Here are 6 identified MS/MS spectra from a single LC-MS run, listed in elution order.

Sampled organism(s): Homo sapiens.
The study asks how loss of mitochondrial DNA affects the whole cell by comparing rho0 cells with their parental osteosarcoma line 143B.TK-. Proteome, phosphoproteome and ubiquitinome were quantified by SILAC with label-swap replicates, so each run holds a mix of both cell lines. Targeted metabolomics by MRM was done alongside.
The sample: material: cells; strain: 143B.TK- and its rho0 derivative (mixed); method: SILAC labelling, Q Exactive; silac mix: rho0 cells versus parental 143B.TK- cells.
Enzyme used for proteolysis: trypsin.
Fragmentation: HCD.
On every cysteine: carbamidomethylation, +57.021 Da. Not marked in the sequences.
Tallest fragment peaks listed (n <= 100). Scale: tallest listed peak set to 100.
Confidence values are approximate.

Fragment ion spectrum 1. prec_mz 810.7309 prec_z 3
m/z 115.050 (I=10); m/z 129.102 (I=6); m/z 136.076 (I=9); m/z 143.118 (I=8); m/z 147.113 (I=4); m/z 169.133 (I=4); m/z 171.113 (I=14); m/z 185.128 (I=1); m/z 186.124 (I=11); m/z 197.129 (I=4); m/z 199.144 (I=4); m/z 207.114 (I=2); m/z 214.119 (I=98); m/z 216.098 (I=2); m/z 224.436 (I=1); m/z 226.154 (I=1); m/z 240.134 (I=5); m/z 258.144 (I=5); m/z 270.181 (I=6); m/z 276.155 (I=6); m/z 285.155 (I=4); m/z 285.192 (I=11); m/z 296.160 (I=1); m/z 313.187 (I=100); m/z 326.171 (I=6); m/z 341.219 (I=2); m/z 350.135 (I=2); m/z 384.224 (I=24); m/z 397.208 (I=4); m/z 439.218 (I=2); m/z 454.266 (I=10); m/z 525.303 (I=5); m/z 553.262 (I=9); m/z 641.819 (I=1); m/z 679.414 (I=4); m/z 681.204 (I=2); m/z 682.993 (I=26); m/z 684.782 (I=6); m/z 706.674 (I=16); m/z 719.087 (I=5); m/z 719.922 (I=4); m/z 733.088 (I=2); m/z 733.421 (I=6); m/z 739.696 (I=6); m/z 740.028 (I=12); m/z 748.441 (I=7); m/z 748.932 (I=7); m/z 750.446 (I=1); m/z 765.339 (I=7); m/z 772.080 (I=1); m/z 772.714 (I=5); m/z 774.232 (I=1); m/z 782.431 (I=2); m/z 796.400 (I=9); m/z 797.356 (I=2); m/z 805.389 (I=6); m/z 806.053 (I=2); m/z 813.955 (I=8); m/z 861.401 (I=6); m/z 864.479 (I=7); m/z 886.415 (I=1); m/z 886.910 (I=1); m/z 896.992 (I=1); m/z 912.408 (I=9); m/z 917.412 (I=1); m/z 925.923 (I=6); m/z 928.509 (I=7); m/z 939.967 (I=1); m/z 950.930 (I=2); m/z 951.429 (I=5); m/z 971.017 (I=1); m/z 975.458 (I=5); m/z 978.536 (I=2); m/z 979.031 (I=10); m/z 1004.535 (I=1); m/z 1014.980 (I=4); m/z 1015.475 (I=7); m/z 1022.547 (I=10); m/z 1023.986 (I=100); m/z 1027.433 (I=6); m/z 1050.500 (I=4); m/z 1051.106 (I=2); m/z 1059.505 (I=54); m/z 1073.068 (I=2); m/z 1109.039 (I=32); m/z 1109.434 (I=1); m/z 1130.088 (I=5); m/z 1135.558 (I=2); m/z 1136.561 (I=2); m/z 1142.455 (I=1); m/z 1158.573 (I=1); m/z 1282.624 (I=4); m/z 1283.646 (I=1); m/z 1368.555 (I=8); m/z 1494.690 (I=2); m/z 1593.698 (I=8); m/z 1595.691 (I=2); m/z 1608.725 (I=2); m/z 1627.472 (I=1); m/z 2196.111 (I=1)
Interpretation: [Carbamyl]-AVVAPVEKPKPEDDFPDNYEK 99%
PTMs: carbamylation on the N-terminus | Bonds covered: 17 of 20 | Protein's organism: Homo sapiens
Peak labels:
  147.113 y_1
  276.155 y_2
  439.218 y_3
  553.262 y_4
  765.339 y_6
  912.408 y_7
  1027.433 y_8
  1142.455 y_9
  1368.555 y_11
  684.782 y_11^2
  1593.698 y_13
  797.356 y_13^2
  861.401 y_14^2
  925.923 y_15^2
  975.458 y_16^2
  1023.986 y_17^2
  1059.505 y_18^2
  706.674 y_18^3
  1109.039 y_19^2
  739.696 y_19^3
  1158.573 y_20^2
  772.714 y_20^3
  115.050 b_1
  214.119 b_2
  313.187 b_3
  384.224 b_4
  129.102 y_1-H2O
  258.144 y_2-H2O
  917.412 y_15-NH3^2
  1014.980 y_17-H2O^2
  1015.475 y_17-NH3^2
  1050.500 y_18-H2O^2
  186.124 a_2
  285.192 a_3
  143.118 int. VA-CO
  169.133 int. PV-CO
  171.113 int. VA
  197.129 int. PV
  199.144 int. VV
  226.154 int. KP
  270.181 int. VVA
  326.171 int. PVE
  397.208 int. APVE
  454.266 int. PVEK
  679.414 int. PVEKPK
  136.076 Imm-Y
  740.028 y_19^3 M+1

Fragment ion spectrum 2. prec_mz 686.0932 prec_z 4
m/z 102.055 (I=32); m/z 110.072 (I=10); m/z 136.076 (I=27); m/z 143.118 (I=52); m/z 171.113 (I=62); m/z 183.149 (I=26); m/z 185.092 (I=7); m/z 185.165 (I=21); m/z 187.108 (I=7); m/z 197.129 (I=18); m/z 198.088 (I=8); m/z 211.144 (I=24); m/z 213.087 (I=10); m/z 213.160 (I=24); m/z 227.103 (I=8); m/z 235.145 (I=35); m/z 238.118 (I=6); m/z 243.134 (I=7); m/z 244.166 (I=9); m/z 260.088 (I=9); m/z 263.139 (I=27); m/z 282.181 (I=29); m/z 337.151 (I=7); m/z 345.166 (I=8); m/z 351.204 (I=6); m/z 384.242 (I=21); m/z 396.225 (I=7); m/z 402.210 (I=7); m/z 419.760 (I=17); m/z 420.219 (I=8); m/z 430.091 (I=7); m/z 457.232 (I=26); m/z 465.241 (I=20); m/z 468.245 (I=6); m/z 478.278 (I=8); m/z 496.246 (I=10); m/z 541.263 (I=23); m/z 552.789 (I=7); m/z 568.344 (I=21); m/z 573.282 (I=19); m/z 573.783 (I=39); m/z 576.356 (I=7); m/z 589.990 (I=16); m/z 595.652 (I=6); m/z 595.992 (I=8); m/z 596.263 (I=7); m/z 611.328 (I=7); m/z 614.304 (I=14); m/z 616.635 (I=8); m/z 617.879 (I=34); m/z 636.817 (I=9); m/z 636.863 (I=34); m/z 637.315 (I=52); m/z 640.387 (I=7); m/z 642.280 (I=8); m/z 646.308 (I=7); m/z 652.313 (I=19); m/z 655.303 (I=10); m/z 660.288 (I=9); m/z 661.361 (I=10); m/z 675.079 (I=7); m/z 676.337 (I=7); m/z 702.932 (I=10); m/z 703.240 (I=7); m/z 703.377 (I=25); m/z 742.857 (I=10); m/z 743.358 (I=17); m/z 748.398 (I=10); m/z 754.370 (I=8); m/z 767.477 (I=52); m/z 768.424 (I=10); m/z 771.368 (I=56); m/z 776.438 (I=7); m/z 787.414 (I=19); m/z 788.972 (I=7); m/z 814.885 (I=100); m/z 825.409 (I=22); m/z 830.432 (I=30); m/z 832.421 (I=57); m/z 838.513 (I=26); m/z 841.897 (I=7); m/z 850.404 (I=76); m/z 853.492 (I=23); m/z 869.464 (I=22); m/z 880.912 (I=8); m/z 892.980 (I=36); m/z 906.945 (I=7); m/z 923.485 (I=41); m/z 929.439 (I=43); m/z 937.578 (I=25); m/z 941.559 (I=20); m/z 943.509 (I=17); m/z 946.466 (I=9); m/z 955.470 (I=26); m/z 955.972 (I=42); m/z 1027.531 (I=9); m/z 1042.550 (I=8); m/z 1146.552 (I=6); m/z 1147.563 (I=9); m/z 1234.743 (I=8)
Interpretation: YVAQAGLEPLASGDPSASASHAAGITGSR 99%
PTMs: none | Bonds covered: 14 of 28 | Protein's organism: Homo sapiens
Peak labels:
  420.219 y_4
  661.361 y_7
  869.464 y_9
  1027.531 y_11
  636.817 y_14^2
  457.232 y_15^3
  742.857 y_16^2
  771.368 y_17^2
  814.885 y_18^2
  850.404 y_19^2
  906.945 y_20^2
  955.470 y_21^2
  637.315 y_21^3
  263.139 b_2
  703.377 b_7
  832.421 b_8
  1042.550 b_10
  402.210 y_4-H2O
  676.337 y_15-H2O^2
  841.897 y_19-NH3^2
  946.466 y_21-H2O^2
  235.145 a_2
  260.088 int. SGD
  282.181 int. PLA
  541.263 int. PLASGD
  102.055 Imm-E
  110.072 Imm-H
  136.076 Imm-Y
  743.358 y_16^2 M+1
  955.972 y_21^2 M+1

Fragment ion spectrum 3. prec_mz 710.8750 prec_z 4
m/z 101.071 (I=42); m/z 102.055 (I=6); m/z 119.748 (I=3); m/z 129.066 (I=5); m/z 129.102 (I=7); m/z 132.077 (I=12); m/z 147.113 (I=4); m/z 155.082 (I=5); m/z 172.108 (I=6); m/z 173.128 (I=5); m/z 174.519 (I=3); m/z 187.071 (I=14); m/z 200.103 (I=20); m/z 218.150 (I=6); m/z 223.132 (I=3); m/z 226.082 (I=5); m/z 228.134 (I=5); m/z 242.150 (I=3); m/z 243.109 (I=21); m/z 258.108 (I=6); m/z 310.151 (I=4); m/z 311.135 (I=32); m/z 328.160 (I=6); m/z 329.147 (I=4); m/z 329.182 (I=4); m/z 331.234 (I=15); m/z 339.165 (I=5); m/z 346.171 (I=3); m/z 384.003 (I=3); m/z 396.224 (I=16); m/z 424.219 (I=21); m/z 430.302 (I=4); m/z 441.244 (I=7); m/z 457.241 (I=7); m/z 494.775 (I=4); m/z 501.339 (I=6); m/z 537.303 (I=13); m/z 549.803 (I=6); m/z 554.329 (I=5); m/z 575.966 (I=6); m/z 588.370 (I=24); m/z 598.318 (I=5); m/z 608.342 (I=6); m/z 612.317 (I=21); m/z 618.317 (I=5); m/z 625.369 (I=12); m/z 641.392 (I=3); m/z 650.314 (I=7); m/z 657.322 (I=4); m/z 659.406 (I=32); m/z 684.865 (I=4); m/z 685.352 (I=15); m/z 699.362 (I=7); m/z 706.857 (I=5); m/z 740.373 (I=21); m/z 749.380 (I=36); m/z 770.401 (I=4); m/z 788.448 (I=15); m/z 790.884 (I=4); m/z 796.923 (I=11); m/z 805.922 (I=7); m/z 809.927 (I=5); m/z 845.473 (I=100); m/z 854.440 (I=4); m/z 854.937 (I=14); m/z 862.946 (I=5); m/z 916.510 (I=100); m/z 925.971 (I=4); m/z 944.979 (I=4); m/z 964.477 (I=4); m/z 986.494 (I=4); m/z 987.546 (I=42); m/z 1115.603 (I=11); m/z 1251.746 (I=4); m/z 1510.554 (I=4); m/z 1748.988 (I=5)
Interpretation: QAQILASEAEKAEQINQAAGEASAVLAK selected as M+1 90%
PTMs: none | Bonds covered: 20 of 27 | Protein's organism: Homo sapiens
Peak labels:
  147.113 y_1
  218.150 y_2
  331.234 y_3
  430.302 y_4
  501.339 y_5
  588.370 y_6
  659.406 y_7
  788.448 y_8
  845.473 y_9
  916.510 y_10
  987.546 y_11
  1115.603 y_12
  200.103 b_2
  328.160 b_3
  441.244 b_4
  554.329 b_5
  625.369 b_6
  685.352 b_13^2
  749.380 b_14^2
  805.922 b_15^2
  862.946 b_16^2
  129.102 y_1-H2O
  641.392 y_7-H2O
  310.151 b_3-H2O
  311.135 b_3-NH3
  424.219 b_4-NH3
  537.303 b_5-NH3
  608.342 b_6-NH3
  612.317 b_12-NH3^2
  740.373 b_14-H2O^2
  796.923 b_15-H2O^2
  101.071 a_1
  172.108 a_2
  129.066 int. AG
  187.071 int. GE
  228.134 int. IN
  242.150 int. QI
  243.109 int. NQ
  258.108 int. EQ
  329.147 int. AEQ
  329.182 int. AEK
  457.241 int. KAEQ
  102.055 Imm-E

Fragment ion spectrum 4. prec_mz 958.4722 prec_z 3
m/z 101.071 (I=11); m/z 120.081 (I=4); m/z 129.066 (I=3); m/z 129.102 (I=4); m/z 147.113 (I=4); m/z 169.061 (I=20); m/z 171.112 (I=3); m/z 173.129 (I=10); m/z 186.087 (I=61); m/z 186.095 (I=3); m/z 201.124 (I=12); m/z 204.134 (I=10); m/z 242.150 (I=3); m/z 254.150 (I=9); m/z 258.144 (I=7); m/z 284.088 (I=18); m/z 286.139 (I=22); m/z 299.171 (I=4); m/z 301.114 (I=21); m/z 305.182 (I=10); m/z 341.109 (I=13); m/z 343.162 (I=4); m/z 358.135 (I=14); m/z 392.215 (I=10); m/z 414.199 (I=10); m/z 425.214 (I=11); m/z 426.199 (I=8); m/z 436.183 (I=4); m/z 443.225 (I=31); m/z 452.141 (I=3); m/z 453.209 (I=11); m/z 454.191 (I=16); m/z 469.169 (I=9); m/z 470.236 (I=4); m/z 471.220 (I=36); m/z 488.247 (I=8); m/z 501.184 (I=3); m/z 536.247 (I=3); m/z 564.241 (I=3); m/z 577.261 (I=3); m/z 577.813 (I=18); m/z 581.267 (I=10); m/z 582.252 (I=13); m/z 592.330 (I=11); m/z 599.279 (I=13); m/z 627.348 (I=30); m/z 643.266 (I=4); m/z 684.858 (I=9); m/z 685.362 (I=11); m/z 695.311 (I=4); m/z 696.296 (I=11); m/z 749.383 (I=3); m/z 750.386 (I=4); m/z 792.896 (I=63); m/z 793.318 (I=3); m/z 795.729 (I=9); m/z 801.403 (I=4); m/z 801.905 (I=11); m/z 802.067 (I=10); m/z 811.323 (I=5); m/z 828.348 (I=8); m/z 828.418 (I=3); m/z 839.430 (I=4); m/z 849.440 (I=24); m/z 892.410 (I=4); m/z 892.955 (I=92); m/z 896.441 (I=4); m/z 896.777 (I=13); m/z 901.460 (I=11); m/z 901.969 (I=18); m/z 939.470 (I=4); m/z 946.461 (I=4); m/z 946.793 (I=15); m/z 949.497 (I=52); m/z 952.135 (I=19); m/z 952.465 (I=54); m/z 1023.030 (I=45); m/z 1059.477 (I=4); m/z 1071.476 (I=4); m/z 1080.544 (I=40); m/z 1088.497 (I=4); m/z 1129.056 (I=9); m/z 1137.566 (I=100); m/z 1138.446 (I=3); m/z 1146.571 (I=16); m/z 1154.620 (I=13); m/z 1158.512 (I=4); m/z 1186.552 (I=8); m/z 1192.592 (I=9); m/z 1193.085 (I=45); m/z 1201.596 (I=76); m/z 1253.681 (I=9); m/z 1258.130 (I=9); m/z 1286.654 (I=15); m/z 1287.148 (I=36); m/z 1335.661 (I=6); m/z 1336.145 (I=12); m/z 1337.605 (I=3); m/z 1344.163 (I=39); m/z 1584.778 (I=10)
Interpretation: GQDGLQNDFLSISEDVPRPPDTVSTGK selected as M+1 90%
PTMs: none | Bonds covered: 21 of 26 | Protein's organism: Homo sapiens
Peak labels:
  147.113 y_1
  204.134 y_2
  305.182 y_3
  392.215 y_4
  592.330 y_6
  901.460 y_9
  1154.620 y_11
  577.813 y_11^2
  1253.681 y_12
  627.348 y_12^2
  684.858 y_13^2
  749.383 y_14^2
  1584.778 y_15
  792.896 y_15^2
  849.440 y_16^2
  892.955 y_17^2
  949.497 y_18^2
  1023.030 y_19^2
  1080.544 y_20^2
  1137.566 y_21^2
  1201.596 y_22^2
  1258.130 y_23^2
  1286.654 y_24^2
  1344.163 y_25^2
  896.441 y_25^3
  186.087 b_2
  301.114 b_3
  358.135 b_4
  471.220 b_5
  599.279 b_6
  828.348 b_8
  1088.497 b_10
  129.102 y_1-H2O
  1129.056 y_21-NH3^2
  1192.592 y_22-H2O^2
  1193.085 y_22-NH3^2
  169.061 b_2-NH3
  284.088 b_3-NH3
  341.109 b_4-NH3
  453.209 b_5-H2O
  454.191 b_5-NH3
  581.267 b_6-H2O
  582.252 b_6-NH3
  695.311 b_7-H2O
  696.296 b_7-NH3
  811.323 b_8-NH3
  1071.476 b_10-NH3
  1158.512 b_11-NH3
  443.225 a_5
  952.135 precursor-H2O^3
  952.465 precursor-NH3^3
  171.112 int. GL
  173.129 int. LS-CO
  201.124 int. LS
  242.150 int. LQ
  286.139 int. DGL
  299.171 int. GLQ
  414.199 int. QDGL
  101.071 Imm-Q
  120.081 Imm-F
  685.362 y_13^2 M+1
  896.777 y_25^3 M+1
  1287.148 y_24^2 M+1

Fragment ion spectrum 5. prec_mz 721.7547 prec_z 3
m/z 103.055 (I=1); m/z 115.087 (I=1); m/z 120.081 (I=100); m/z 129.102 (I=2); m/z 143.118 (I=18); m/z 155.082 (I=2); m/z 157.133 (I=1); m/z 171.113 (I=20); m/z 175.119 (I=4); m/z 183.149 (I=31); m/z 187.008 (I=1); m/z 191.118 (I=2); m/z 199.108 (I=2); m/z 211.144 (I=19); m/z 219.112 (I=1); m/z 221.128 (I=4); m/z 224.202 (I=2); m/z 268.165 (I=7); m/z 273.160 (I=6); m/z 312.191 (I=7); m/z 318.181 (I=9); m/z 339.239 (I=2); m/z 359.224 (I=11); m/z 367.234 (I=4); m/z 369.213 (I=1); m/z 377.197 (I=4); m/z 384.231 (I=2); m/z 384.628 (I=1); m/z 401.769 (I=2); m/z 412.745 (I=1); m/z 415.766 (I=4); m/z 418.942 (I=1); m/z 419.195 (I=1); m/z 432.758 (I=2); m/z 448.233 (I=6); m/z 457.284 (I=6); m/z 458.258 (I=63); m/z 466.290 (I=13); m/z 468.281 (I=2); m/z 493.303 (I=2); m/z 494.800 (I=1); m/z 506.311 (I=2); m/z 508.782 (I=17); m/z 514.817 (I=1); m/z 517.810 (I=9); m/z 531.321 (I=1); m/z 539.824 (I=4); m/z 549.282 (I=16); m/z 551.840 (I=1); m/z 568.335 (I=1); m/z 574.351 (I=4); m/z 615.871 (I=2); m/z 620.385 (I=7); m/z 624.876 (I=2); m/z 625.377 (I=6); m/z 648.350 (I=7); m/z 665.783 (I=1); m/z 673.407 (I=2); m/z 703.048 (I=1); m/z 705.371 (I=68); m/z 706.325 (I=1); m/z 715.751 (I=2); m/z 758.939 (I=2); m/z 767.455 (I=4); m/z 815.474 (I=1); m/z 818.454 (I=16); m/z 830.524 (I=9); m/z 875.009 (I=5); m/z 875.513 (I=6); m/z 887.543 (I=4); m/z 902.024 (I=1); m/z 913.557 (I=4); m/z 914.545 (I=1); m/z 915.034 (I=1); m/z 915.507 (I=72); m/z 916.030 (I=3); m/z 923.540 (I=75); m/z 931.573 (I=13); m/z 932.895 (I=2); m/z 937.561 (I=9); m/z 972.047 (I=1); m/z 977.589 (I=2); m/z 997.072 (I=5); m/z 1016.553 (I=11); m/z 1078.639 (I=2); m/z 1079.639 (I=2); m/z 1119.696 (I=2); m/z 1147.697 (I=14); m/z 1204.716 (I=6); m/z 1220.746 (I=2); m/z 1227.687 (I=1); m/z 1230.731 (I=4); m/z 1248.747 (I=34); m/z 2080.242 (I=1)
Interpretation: GLFPGVRPLPITPIGVTAAMR 99%
PTMs: none | Bonds covered: 15 of 20 | Protein's organism: Homo sapiens
Peak labels:
  175.119 y_1
  377.197 y_3
  448.233 y_4
  549.282 y_5
  648.350 y_6
  705.371 y_7
  818.454 y_8
  915.507 y_9
  458.258 y_9^2
  1016.553 y_10
  508.782 y_10^2
  875.009 y_17^2
  923.540 y_18^2
  997.072 y_19^2
  171.113 b_2
  318.181 b_3
  412.745 b_8^2
  937.561 b_9
  517.810 b_10^2
  1147.697 b_11
  574.351 b_11^2
  1248.747 b_12
  624.876 b_12^2
  673.407 b_13^2
  915.034 y_18-NH3^2
  1230.731 b_12-H2O
  615.871 b_12-H2O^2
  143.118 a_2
  1119.696 a_11
  1220.746 a_12
  715.751 precursor-H2O^3
  155.082 int. PG
  183.149 int. PL-CO
  199.108 int. TP
  211.144 int. PL
  268.165 int. PIG
  312.191 int. PIT
  367.234 int. PIGV
  369.213 int. TPIG
  468.281 int. PIGVT
  620.385 int. PGVRPL
  120.081 Imm-F
  875.513 y_17^2 M+1

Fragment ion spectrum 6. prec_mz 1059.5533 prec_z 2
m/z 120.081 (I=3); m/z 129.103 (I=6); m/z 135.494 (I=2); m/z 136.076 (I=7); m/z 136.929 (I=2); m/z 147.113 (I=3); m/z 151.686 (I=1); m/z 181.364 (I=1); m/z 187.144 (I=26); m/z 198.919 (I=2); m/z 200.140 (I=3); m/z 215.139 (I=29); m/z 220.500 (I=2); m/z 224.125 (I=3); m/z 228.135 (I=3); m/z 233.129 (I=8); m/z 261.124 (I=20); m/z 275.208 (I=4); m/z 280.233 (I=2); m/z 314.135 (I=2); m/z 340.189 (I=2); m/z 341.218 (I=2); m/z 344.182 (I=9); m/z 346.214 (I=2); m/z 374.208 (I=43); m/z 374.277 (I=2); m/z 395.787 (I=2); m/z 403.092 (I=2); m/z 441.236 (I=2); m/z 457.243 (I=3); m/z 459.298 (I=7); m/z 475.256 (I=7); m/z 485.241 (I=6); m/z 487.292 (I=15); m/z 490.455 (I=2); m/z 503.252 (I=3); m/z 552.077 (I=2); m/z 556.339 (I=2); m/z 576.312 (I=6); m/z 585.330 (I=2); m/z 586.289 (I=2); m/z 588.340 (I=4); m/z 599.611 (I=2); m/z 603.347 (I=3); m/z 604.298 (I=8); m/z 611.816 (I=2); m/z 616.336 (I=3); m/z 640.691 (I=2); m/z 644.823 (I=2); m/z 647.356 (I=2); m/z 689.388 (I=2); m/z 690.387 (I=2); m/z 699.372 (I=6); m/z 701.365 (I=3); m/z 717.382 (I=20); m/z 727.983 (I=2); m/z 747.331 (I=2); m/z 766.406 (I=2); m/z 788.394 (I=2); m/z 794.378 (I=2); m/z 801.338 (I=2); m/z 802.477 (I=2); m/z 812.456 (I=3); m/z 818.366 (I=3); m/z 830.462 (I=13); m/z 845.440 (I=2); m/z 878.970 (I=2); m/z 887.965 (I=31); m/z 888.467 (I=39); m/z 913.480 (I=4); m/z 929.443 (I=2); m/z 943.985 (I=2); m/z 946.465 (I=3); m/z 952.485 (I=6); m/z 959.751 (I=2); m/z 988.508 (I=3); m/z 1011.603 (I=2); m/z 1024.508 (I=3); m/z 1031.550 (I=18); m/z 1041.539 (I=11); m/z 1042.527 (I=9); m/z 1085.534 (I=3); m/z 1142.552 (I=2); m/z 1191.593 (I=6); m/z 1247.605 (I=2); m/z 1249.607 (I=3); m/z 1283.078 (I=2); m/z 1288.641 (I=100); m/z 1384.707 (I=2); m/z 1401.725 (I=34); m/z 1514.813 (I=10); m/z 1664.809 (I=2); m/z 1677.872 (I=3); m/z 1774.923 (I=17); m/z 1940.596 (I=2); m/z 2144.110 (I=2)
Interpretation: TLEPYILPFMFYNDVKK 99%
PTMs: none | Bonds covered: 13 of 16 | Protein's organism: Homo sapiens
Peak labels:
  147.113 y_1
  275.208 y_2
  374.277 y_3
  603.347 y_5
  766.406 y_6
  913.480 y_7
  1191.593 y_9
  1288.641 y_10
  644.823 y_10^2
  1401.725 y_11
  701.365 y_11^2
  1514.813 y_12
  1677.872 y_13
  1774.923 y_14
  887.965 y_14^2
  952.485 y_15^2
  215.139 b_2
  344.182 b_3
  441.236 b_4
  604.298 b_5
  717.382 b_6
  830.462 b_7
  129.103 y_1-H2O
  585.330 y_5-H2O
  1384.707 y_11-NH3
  878.970 y_14-H2O^2
  586.289 b_5-H2O
  699.372 b_6-H2O
  812.456 b_7-H2O
  187.144 a_2
  689.388 a_6
  802.477 a_7
  233.129 int. PY-CO
  261.124 int. PY
  340.189 int. LEP
  374.208 int. PYI
  457.243 int. NDVK
  487.292 int. PYIL
  503.252 int. LEPY
  120.081 Imm-F
  136.076 Imm-Y
  888.467 y_14^2 M+1